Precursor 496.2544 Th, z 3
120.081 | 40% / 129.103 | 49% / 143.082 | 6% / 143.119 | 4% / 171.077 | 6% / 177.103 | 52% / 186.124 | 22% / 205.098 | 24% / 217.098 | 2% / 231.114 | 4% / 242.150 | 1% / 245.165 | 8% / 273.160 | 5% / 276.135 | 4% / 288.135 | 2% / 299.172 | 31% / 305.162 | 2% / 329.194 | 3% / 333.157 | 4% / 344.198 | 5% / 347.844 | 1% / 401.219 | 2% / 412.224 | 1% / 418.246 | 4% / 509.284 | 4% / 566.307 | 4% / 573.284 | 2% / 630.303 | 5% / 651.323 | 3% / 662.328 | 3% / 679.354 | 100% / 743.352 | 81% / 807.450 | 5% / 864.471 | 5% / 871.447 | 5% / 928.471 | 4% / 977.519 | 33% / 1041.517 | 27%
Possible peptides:
- GFAGLP(+15.99)GKP(+15.99)GPM(+15.99)GPR - favoured
- GFAGLP(+15.99)GKP(+15.99)GP(+15.99)MGPR - outside chance
From protein: Fibrillar collagen NC1 domain-containing protein (A0A913YIW6); Location: 700-714; Taxon: Exaiptasia diaphana; Precursor neutral mass: 1485.741 Da
Peak identities, assuming the first: imm. F (120.081); P(+15.99)G-CO internal (143.082); P(+15.99)G internal (171.077); a2+ (177.103); GK internal (186.124); b2+ (205.098); KP(+15.99) internal (242.150); b3+ (276.135); P(+15.99)GK internal (299.172); a4+ (305.162); y3+ (329.194); b4+ (333.157); y5-CH4SO+ (509.284); y6-CH4SO+ (566.307); y5+ (573.284); y6+ (630.303); y7-CH4SO+ (679.354); y7+ (743.352); y8-CH4SO+ (807.450); y9-CH4SO+ (864.471); y8+ (871.447); y9+ (928.471); y10-CH4SO+ (977.519); y10+ (1041.517)

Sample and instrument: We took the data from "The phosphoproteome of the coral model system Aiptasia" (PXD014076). The sample was taken from Exaiptasia diaphana. Conditions of this sample: material: whole anemones; extract: TiO2 phosphopeptide enrichment after high pH fractionation. Digested with trypsin. Charge deconvolution was applied to those fragments whose charge was readable.